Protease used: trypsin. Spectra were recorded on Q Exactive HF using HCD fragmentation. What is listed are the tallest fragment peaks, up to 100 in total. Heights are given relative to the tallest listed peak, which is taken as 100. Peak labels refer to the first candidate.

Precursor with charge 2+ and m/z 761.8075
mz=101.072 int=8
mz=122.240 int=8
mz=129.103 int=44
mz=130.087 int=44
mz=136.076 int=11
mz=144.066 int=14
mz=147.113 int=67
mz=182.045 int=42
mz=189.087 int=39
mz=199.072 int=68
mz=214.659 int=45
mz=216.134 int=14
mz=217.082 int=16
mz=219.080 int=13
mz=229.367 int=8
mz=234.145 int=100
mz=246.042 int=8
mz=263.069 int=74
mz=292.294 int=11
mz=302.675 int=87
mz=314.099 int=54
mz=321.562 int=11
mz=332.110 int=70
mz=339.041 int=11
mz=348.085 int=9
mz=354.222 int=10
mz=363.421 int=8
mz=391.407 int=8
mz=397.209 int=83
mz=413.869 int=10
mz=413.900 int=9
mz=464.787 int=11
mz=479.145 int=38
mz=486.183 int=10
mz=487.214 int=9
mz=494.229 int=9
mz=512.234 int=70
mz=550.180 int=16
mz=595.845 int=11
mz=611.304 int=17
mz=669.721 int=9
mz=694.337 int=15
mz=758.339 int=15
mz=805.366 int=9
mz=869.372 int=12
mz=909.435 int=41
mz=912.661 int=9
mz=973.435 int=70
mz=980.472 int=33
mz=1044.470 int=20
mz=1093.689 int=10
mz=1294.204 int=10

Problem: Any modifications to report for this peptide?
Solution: Yes, modified as follows: oxidation on M4 and oxidation on M8.

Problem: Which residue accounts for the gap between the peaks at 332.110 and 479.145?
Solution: The difference is 147.035, which corresponds to methionine (M) with oxidation, residue mass 147.035.

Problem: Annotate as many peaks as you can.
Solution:
147.113 y1 +K
234.145 y2 +S
397.209 y3 +Y
973.435 y8
487.214 y8++
1044.470 y9 +A
217.082 b2 +DT
332.110 b3 +D
479.145 b4 +M(+15.99)
550.180 b5 +A
129.103 y1-H2O
130.087 y1-NH3
216.134 y2-H2O
494.229 y4-NH3
869.372 y7-NH3
909.435 y8-CH4SO
980.472 y9-CH4SO
199.072 b2-H2O
314.099 b3-H2O
486.183 b5-CH4SO
189.087 a2
219.080 M(+15.99)A internal
263.069 DM(+15.99) internal
136.076 Imm-Y

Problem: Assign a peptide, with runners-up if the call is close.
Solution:
* DTDM(+15.99)ASEM(+15.99)VNYSK [confident]

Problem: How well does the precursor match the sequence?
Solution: Computed m/z 761.8054, giving +2.7 ppm error.

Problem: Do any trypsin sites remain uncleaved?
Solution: The peptide contains none.

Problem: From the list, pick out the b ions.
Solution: b2, b3, b4 and b5.

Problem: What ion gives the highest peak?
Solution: That peak, m/z 234.145, is y2: the last 2 residues (SK), charge 1+.